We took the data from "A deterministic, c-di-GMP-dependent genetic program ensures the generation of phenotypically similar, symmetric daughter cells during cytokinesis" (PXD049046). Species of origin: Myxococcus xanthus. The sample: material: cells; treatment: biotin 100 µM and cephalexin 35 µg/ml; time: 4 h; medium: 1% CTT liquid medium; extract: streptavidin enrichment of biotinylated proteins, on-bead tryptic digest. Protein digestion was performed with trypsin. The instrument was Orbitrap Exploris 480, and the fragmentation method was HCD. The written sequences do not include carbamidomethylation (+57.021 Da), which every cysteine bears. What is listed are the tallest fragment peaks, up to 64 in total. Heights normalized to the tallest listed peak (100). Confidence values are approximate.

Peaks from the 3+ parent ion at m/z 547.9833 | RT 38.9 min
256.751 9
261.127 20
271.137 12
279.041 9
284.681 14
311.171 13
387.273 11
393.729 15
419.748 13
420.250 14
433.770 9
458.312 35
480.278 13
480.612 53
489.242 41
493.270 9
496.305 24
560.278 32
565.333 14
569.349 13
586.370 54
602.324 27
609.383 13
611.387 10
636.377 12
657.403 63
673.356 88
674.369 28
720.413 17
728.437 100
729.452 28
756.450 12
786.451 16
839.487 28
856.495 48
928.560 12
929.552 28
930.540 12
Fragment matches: b2 at 261.13 | y3 at 387.27 | y4 at 458.31 | b4 at 489.24 | y5-NH3 at 569.35 | y5 at 586.37 | b5 at 602.32 | y6 at 657.40 | b6 at 673.36 | y7 at 728.44 | b7 at 786.45 | y8-NH3 at 839.49 | y8 at 856.50
Call: M(ox)IEVIAIQAAQAVLR (almost certain)
Theoretical neutral mass: 1640.9284 Da | Precursor error: -0.2 ppm | Intensity explained: 56% | Backbone bonds with an ion: 10 of 14 | Measured neutral mass: 1640.928 Da